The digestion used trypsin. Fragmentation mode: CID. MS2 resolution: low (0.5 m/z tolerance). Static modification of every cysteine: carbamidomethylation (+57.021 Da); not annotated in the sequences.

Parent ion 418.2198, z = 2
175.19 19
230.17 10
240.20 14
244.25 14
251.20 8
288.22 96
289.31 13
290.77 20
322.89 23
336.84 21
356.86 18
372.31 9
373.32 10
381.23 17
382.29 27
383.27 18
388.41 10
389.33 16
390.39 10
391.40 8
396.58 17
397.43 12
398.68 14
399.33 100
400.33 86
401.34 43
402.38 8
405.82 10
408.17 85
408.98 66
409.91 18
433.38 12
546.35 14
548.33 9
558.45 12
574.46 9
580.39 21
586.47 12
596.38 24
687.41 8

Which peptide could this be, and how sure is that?
- EGTLM(+15.99)IR, good

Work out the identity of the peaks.
y1	175.19
b3 or y2	288.22
b5 or y4	548.33

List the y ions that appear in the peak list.
y1.

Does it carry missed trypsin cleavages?
There are none.